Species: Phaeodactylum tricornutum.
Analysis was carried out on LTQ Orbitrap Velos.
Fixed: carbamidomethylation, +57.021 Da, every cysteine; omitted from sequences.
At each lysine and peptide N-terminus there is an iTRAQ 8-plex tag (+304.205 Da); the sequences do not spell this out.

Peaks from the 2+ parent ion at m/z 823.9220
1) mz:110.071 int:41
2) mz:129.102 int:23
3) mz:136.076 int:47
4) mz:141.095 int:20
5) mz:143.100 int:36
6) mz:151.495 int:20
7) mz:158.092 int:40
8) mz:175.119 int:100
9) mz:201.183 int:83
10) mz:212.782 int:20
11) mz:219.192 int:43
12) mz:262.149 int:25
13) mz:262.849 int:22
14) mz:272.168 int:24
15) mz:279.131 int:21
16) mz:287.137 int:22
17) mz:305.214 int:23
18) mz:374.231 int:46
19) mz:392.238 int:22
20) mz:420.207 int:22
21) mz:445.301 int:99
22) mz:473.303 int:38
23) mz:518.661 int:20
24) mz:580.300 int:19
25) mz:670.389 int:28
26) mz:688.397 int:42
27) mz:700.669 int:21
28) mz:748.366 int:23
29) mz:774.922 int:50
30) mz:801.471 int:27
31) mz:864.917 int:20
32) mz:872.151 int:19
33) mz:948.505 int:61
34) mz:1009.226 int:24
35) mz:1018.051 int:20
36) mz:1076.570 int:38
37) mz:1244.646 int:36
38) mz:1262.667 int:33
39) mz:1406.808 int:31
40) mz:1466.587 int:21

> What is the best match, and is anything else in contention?
S[+79.9663]VQSILTNASSR [very strong, 98%]

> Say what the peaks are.
175.12 y1; 948.51 y9; 774.92 precursor-H3PO4(2+); 688.40 b4-H3PO4; 158.09 y1-NH3; 473.30 b2-H3PO4; 1076.57 y10; 801.47 b5-H3PO4; 262.15 y2; 748.37 y7; 305.21 whole tag; 287.14 int TNA; 420.21 y4